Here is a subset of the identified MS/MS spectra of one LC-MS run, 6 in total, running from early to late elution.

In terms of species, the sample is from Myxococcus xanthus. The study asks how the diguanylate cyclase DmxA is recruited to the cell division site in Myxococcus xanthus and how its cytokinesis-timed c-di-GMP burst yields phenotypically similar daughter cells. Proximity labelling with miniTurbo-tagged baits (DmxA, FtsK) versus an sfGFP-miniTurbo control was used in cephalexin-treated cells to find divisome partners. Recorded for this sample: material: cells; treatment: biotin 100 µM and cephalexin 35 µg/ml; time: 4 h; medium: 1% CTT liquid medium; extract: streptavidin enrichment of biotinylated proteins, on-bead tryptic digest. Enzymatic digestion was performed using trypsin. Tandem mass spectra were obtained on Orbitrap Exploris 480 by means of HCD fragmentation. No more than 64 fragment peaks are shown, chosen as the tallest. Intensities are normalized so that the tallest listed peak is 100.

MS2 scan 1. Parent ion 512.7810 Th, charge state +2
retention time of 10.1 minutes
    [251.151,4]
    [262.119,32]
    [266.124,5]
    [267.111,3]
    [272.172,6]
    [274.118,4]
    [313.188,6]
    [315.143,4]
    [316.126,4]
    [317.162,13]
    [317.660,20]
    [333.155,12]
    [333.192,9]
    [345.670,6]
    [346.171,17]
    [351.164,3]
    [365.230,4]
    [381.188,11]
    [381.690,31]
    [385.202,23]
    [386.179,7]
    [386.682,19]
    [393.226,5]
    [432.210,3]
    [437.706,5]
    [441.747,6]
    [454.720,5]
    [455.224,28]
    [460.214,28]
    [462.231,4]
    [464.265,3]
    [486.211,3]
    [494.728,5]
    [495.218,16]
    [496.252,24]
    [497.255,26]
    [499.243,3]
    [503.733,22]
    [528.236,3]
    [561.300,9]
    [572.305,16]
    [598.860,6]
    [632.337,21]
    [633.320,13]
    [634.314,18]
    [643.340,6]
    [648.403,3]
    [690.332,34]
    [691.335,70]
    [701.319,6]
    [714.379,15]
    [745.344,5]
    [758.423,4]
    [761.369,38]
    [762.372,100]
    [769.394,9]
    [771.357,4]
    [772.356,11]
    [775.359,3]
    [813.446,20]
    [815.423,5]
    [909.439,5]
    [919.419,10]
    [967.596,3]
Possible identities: {"AALHAVTEGR": 0.90}
Modified residues: none; Matched intensity: 10%; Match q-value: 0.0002; Source protein: Polyketide synthase type I (MXAN_4300, Q1D4E8); Position in protein: 538-547; Measured neutral mass: 1023.547 Da
Interpreted peaks: 365.23 = a4; 385.20 = y7++; 393.23 = b4; 441.75 = y8++; 462.23 = y4; 464.27 = b5; 561.30 = y5; 632.34 = y6; 769.39 = y7
Another precursor seems to contribute: NFAGHYSAR/2 at m/z 511.74, with 262.12 = b2; 333.16 = b3; 496.25 = y4; 690.33 = y6; 761.37 = y7

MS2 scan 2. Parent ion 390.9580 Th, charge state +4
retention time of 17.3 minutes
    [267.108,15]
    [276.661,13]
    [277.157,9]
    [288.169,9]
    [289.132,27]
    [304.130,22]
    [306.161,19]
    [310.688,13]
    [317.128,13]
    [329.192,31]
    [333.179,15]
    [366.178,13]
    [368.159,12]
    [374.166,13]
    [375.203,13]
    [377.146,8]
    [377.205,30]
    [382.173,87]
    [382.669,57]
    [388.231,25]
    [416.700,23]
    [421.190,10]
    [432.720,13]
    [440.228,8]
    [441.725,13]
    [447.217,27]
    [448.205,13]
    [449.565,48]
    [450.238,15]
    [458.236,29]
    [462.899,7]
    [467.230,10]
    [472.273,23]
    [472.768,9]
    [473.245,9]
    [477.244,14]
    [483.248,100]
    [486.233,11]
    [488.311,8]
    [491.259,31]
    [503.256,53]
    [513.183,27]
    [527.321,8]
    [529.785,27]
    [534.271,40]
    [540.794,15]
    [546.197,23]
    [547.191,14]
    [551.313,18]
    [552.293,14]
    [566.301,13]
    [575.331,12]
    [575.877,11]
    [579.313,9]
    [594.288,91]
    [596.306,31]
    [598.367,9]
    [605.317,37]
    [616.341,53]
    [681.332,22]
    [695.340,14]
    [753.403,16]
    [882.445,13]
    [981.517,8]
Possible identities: {"LTHEVVEHLQEAR": 0.99}
Modified residues: none; Matched intensity: 38%; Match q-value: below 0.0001; Measured neutral mass: 1559.803 Da
Interpreted peaks: 366.18 = internal HEV; 368.16 = internal THE; 375.20 = y3; 377.21 = y6++; 432.72 = y7-H2O++; 441.73 = y7++; 449.57 = y11+++; 462.90 = b12+++; 473.25 = b8++; 483.25 = y12+++; 486.23 = y4-NH3; 491.26 = y8++; 503.26 = y4; 529.79 = b9++; 540.79 = y9++; 596.31 = y10-H2O++; 605.32 = y10++; 616.34 = y5; 753.40 = y6; 882.45 = y7; 981.52 = y8

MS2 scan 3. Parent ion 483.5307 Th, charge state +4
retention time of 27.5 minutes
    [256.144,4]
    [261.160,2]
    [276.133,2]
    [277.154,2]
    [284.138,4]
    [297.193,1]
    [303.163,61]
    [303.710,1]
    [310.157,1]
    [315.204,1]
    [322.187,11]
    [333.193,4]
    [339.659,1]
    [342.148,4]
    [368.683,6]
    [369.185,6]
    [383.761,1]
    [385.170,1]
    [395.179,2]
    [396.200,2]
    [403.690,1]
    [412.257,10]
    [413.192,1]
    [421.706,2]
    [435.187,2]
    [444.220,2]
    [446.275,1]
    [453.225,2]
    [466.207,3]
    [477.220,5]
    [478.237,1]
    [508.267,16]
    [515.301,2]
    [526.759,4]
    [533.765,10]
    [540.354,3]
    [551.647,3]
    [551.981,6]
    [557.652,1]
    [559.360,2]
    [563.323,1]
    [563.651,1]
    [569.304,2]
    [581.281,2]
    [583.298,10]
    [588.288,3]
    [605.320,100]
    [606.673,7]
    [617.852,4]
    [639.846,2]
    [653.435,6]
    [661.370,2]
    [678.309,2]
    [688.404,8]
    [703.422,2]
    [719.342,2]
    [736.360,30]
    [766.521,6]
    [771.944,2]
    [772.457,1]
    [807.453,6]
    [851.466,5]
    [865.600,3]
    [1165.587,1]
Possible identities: {"LFQHHQFQVILKPAPK": 0.99}
Modified residues: none; Matched intensity: 22%; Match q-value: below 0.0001; Source protein: Glycine--tRNA ligase alpha subunit (glyQ, A0AAE6KSF3); Position in protein: 71-86; Measured neutral mass: 1930.094 Da
Interpreted peaks: 261.16 = b2; 297.19 = y3-H2O; 315.20 = y3; 383.76 = y7++; 396.20 = b6++; 412.26 = y4; 413.19 = internal FQH; 508.27 = b4-H2O; 533.77 = b8++; 540.35 = y5; 557.65 = y14+++; 563.32 = b14+++; 583.30 = b9++; 606.67 = y15+++; 639.85 = b10++; 653.44 = y6; 703.42 = y12++; 766.52 = y7; 771.94 = y13++; 865.60 = y8; 1165.59 = b9

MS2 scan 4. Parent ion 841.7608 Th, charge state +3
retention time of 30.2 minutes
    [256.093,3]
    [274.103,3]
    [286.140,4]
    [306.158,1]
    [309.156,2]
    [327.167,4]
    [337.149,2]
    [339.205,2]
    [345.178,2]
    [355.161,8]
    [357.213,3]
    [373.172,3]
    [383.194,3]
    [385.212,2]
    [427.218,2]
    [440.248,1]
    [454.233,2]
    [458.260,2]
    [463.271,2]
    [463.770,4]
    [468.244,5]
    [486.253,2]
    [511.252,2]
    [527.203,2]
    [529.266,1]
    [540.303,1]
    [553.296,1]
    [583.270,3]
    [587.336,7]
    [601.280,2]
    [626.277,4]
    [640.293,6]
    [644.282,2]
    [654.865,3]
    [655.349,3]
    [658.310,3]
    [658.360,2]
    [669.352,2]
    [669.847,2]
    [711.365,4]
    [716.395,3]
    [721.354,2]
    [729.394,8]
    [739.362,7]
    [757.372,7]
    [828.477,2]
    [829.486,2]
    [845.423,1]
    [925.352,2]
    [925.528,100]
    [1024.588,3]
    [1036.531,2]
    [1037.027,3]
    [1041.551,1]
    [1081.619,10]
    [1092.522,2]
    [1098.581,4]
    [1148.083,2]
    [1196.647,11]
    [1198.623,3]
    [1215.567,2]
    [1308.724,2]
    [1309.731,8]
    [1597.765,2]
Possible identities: {"DIGYIEAHGTGTPLGDPIEVEALR": 0.90}
Modified residues: none; Matched intensity: 9%; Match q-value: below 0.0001; Measured neutral mass: 2522.261 Da
Interpreted peaks: 286.14 = b3; 463.77 = y8++; 654.87 = y12++; 716.40 = y6; 829.49 = y7; 1041.55 = y9; 1098.58 = y10; 1148.08 = y22++; 1215.57 = b12; 1308.72 = y12; 1597.77 = b16
Another precursor seems to contribute: EGSVLDGVPVAAPALMR/2 at m/z 841.46, with 274.10 = b3; 306.16 = y2; 373.17 = b4; 587.34 = y5; 601.28 = b6; 658.31 = b7; 757.37 = b8; 828.48 = y8; 925.53 = y9; 1081.62 = y11; 1196.65 = y12; 1309.73 = y13

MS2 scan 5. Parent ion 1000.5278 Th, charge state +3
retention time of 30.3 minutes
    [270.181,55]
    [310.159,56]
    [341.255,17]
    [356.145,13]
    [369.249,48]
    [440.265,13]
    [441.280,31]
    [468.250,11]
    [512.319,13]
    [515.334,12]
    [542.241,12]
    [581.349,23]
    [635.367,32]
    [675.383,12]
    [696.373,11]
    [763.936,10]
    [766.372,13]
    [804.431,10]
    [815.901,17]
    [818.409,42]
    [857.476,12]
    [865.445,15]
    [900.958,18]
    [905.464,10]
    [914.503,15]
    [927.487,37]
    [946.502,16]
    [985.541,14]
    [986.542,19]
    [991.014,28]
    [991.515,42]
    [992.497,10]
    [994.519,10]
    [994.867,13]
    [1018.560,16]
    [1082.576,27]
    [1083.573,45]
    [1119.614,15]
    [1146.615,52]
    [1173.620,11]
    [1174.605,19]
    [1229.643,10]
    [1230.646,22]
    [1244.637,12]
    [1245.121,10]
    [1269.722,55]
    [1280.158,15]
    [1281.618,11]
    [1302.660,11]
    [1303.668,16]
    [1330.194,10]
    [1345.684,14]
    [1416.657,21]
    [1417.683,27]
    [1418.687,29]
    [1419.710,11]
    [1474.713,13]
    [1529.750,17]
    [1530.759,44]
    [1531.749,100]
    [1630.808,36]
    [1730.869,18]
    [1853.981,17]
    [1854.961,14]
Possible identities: {"KAAAVAYETLQPDDGSLPLLKPMSEVAGK": 0.90}
Modified residues: none; Matched intensity: 37%; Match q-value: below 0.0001; Measured neutral mass: 2998.562 Da
Interpreted peaks: 441.28 = b5; 512.32 = b6; 635.37 = y12++; 675.38 = b7; 763.94 = y15++; 804.43 = b8; 818.41 = y8; 905.46 = b9; 927.49 = y18++; 946.50 = y9; 991.52 = y19++; 994.52 = precursor-H2O+++; 994.87 = precursor-NH3+++; 1018.56 = b10; 1082.58 = b21-H2O++; 1146.62 = b11; 1244.64 = y23++; 1269.72 = y12; 1280.16 = y24++; 1530.76 = b15; 1730.87 = b17; 1853.98 = y18

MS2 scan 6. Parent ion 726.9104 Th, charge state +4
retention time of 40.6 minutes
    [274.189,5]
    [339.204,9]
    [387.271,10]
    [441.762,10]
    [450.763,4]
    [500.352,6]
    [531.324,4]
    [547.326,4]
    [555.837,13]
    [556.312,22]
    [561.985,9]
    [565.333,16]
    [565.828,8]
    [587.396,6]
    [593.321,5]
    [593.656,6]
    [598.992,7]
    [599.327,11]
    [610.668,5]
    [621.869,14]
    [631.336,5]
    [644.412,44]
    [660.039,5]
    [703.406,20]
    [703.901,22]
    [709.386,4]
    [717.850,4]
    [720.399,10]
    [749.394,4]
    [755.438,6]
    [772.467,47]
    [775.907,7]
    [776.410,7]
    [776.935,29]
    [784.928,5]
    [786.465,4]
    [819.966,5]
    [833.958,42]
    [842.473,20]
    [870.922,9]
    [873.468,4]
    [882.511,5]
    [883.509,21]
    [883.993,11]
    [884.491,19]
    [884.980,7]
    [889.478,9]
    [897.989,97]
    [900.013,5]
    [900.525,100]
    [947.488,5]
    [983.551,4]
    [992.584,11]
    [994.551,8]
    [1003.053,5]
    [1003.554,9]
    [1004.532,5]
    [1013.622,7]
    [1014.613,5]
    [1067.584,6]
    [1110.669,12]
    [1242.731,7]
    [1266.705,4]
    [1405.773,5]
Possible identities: {"NLVRPGELIHLYFNQPIQQGSLLVR": 0.99}
Modified residues: none; Matched intensity: 75%; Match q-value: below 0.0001; Source protein: Lipoprotein (MXAN_0522, Q1DEY2); Position in protein: 292-316; Measured neutral mass: 2903.612 Da
Interpreted peaks: 274.19 = y2; 339.20 = internal QPI; 387.27 = y3; 441.76 = y8-H2O++; 450.76 = y8++; 500.35 = y4; 547.33 = y10-NH3++; 555.84 = y10++; 556.31 = b14+++; 565.33 = b10++; 587.40 = y5; 598.99 = b15+++; 599.33 = b15+++ 13C; 621.87 = b11++; 631.34 = b16+++; 644.41 = y6; 703.41 = b12++; 749.39 = b7-NH3; 755.44 = y7-NH3; 772.47 = y7; 776.94 = b13++; 833.96 = b14++; 882.51 = y8-H2O; 883.51 = y8-NH3; 889.48 = b15-NH3++; 897.99 = b15++; 900.53 = y8; 992.58 = b9; 994.55 = b17-NH3++; 1003.05 = b17++; 1003.55 = b17++ 13C; 1013.62 = y9; 1110.67 = y10; 1242.73 = b11; 1405.77 = b12